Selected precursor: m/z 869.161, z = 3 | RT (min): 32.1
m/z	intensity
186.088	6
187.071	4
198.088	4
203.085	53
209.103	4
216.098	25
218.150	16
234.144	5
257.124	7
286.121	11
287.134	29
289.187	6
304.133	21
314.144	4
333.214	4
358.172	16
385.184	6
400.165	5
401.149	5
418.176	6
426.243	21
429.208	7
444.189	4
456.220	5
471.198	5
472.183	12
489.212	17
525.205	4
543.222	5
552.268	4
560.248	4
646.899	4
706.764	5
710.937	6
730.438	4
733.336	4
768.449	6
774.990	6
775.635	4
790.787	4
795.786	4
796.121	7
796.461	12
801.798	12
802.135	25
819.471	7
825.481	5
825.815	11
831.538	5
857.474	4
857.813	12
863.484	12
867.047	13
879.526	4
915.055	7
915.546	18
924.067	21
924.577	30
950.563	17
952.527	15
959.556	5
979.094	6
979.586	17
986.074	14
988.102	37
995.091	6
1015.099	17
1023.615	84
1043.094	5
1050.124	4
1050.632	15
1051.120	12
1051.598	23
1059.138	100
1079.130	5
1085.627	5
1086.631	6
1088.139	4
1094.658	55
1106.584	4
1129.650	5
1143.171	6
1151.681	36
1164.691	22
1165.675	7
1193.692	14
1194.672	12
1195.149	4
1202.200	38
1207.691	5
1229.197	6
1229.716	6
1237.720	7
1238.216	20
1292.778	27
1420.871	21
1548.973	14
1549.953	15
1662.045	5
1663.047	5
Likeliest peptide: MATNAAAQNAIKKKLVQRLEHAAK, 99%
PTMs: none; Calculated monoisotopic mass: 2604.4646 Da; From protein: Talin-1 (TLN1, Q9Y490); Residues: 899-922; Species: Homo sapiens
Matched peaks:
internal-NA: 186.088
internal-TN-18: 198.088
b2: 203.085
internal-HA: 209.103
internal-TN: 216.098
y2: 218.150
internal-NAA: 257.124
b3-18: 286.121
internal-ATN: 287.134
y3: 289.187
b3: 304.133
internal-AQN: 314.144
internal-ATNA: 358.172
internal-AAQN: 385.184
b4-18: 400.165
b4-17: 401.149
b4: 418.176
y4: 426.243
b5-18: 471.198
b5-17: 472.183
b5: 489.212
b6-17: 543.222
b6: 560.248
y11^2+: 646.899
y12^2+: 710.937
y13^2+: 774.990
y22^3+: 801.798
y22^3+ iso1: 802.135
y23^3+: 825.481
y23^3+ iso1: 825.815
y14^2+: 831.538
prec-17^3+: 863.484
y15^2+: 867.047
y16-18^2+: 915.055
y16-17^2+: 915.546
y16^2+: 924.067
y16^2+ iso1: 924.577
y8: 952.527
y17-18^2+: 979.094
y17-17^2+: 979.586
y17^2+: 988.102
y18-17^2+: 1015.099
y18^2+: 1023.615
y19-18^2+: 1050.124
y19-17^2+: 1050.632
y9: 1051.598
y19^2+: 1059.138
y20^2+: 1094.658
y21-17^2+: 1143.171
y21^2+: 1151.681
y10: 1164.691
y22-17^2+: 1193.692
b22^2+: 1194.672
y22^2+: 1202.200
y23-17^2+: 1229.197
y23^2+: 1237.720
y11: 1292.778
y12: 1420.871
y13: 1548.973
y14: 1662.045
y14 iso1: 1663.047

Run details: This sample is of Homo sapiens origin. Conditions of this sample: clinical group: rheumatoid arthritis; material: CD14+ monocytes; method: LC-MS/MS Q Exactive. Digest: trypsin. The experiment used HCD for fragmentation.